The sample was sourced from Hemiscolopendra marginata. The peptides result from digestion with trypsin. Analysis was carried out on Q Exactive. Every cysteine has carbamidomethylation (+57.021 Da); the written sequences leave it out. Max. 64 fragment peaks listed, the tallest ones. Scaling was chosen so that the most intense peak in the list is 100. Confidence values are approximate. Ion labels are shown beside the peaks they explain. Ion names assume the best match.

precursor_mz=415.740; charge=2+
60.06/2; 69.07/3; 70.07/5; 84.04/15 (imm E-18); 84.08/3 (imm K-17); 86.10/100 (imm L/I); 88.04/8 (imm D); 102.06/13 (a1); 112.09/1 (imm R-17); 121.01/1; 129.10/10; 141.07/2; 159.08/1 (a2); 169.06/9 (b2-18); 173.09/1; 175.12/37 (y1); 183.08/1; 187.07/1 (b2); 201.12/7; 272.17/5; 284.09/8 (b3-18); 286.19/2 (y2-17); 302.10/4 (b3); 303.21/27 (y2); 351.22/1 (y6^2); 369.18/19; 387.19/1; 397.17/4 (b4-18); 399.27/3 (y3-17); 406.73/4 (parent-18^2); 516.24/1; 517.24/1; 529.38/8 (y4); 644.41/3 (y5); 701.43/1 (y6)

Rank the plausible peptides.
1. EGDILKR, very strong

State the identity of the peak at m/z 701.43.
The ion observed at m/z 701.43 is y6. It represents the last 6 residues (GDILKR), charge 1+.